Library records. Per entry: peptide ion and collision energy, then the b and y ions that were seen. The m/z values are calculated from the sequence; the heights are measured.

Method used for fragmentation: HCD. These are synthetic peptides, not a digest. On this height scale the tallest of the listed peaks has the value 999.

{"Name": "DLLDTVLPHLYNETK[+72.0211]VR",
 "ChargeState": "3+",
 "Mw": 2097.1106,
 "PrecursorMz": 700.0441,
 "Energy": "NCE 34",
 "productMz": [175.119, 229.118, 274.187, 342.202, 457.229, 474.303, 558.277, 575.351, 616.325, 664.852, 704.394, 721.394, 770.928, 818.437, 821.452, 878.965, 935.507, 981.500, 1094.584, 1231.643, 1328.696, 1441.780, 1540.848],
 "intensity": [174, 703, 33, 67, 22, 27, 32, 89, 367, 784, 55, 173, 31, 197, 103, 151, 87, 421, 488, 181, 999, 79, 11],
 "label": ["y1", "b2", "y2", "b3", "b4", "y3", "b5", "y4", "y9 2+", "y10 2+", "y5", "y11 2+", "y12 2+", "y6", "y13 2+", "y14 2+", "y15 2+", "y7", "y8", "y9", "y10", "y11", "y12"]}

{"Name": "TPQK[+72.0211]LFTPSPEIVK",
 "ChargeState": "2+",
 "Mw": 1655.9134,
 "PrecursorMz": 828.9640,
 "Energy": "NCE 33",
 "productMz": [147.113, 199.108, 246.181, 327.166, 359.265, 444.745, 527.282, 585.361, 640.366, 672.393, 769.445, 778.440, 787.435, 870.493, 888.483, 1017.562, 1072.567, 1130.646, 1298.663, 1330.762, 1458.820],
 "intensity": [258, 210, 245, 157, 131, 32, 688, 485, 348, 101, 999, 120, 227, 514, 139, 742, 76, 659, 118, 342, 78],
 "label": ["y1", "b2", "y2", "b3", "y3", "b7 2+", "b4", "y5", "b5", "y6", "y7", "y13 2+", "b6", "y8", "b7", "y9", "b9", "y10", "b11", "y11", "y12"]}

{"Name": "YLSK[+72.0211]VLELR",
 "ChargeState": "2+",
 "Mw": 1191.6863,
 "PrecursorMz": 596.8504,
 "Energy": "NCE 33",
 "productMz": [175.119, 277.155, 288.203, 364.187, 415.261, 417.246, 458.777, 515.319, 530.330, 564.303, 629.398, 663.371, 829.514, 916.546, 1029.630],
 "intensity": [136, 127, 196, 21, 18, 79, 18, 5, 251, 10, 329, 7, 172, 999, 116],
 "label": ["y1", "b2", "y2", "b3", "y6 2+", "y3", "y7 2+", "y8 2+", "y4", "b4", "y5", "b5", "y6", "y7", "y8"]}